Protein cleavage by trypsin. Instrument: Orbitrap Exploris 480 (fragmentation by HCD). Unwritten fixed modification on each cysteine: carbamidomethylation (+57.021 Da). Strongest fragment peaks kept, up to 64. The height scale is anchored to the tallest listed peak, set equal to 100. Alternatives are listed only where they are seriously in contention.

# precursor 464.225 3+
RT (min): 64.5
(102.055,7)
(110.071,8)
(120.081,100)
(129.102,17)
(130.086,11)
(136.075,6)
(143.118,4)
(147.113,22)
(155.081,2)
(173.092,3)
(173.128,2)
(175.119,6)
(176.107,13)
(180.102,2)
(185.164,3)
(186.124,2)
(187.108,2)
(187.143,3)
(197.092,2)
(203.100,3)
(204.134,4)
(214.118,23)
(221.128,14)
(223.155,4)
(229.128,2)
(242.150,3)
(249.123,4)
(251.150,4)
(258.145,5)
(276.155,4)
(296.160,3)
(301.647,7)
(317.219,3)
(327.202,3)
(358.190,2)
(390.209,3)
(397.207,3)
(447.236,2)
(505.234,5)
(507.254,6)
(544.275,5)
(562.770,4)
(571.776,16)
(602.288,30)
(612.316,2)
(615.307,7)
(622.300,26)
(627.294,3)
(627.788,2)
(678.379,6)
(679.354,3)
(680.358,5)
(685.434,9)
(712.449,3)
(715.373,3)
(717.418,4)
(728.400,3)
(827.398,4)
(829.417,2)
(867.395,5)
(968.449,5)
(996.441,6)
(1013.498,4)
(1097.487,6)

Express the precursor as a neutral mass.
First m/z − 1.00728, then × 3: 1389.653 Da.

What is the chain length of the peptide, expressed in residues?
11 residues long.

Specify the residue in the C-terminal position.
K = lysine.

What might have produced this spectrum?
FTESFREFAEK [near certain, 99%]

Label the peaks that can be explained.
y1 (147.113), y2 (276.155), y6++ (390.209), y8 (1013.498), y8++ (507.254), y9++ (571.776), y10++ (622.300), b2 (249.123), y1-H2O (129.102), y1-NH3 (130.086), y2-H2O (258.145), y9-H2O++ (562.770), a2 (221.128), E immonium (102.055), F immonium (120.081)

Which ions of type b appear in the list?
b2.